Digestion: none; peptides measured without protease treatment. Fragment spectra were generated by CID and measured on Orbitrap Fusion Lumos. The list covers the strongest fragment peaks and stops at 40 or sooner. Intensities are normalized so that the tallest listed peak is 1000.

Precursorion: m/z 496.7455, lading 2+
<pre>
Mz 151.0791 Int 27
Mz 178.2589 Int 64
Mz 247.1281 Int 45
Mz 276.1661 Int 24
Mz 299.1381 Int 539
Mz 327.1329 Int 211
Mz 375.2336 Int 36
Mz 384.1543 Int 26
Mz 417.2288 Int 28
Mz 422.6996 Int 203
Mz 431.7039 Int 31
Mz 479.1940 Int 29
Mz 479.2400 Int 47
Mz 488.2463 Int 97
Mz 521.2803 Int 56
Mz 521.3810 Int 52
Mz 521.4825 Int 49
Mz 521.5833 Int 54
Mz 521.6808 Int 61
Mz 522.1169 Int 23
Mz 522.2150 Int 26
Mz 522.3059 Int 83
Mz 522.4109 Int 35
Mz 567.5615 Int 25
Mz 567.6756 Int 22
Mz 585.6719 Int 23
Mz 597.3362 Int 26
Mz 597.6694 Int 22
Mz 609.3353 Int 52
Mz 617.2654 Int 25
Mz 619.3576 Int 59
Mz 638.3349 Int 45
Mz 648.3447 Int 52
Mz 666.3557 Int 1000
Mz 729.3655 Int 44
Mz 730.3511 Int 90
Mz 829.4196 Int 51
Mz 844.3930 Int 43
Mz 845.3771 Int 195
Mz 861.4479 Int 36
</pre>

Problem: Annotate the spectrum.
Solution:
- y2 +TR, 276.17
- y3 +V, 375.23
- y4 +F, 522.31
- y5 +S, 609.34
- y6 +G, 666.36
- y7 +Y, 829.42
- b2 +YY, 327.13
- b3 +G, 384.15
- y6-H2O, 648.34
- a2, 299.14

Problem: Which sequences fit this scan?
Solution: YYGSFVTR (prob. 0.99)

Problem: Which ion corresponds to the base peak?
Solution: Ion: y6. m/z: 666.3557. Corresponds to the last 6 residues (GSFVTR), charge 1+.

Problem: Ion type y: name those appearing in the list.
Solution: y2, y3, y4, y5, y6 and y7.

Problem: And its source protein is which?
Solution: Eukaryotic translation initiation factor 3 subunit H (EIF3H, O15372), residues 124 to 131.

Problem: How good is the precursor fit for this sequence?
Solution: Using the theoretical m/z of 496.7454, one obtains an error of +0.1 ppm.